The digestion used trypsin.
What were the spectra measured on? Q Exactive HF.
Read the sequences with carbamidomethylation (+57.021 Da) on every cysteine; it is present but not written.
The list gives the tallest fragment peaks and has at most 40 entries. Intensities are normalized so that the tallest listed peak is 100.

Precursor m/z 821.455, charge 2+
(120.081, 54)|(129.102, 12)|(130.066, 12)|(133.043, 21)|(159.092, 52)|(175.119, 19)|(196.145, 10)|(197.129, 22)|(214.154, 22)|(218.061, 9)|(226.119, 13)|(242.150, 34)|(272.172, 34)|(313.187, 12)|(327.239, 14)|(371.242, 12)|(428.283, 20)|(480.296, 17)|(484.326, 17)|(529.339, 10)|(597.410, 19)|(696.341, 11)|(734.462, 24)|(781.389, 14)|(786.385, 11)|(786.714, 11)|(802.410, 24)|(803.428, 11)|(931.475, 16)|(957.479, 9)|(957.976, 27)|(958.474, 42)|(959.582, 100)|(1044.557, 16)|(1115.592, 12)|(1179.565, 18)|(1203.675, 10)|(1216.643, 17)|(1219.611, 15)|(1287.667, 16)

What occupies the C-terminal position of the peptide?
K, lysine.

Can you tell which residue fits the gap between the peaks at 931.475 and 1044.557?
Difference 113.082, in line with leucine or isoleucine (L/I) (residue mass 113.084).

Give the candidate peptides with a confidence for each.
IAGLATALETGDTPIAK (99%)

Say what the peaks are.
y1-H2O+ at 129.102, a3+ at 214.154, b3+ at 242.150, y4+ at 428.283, y5+ at 529.339, y9+ at 931.475, y10+ at 1044.557, y11+ at 1115.592, y12+ at 1216.643, y13+ at 1287.667

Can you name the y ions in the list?
y4, y5, y9, y10, y11, y12 and y13.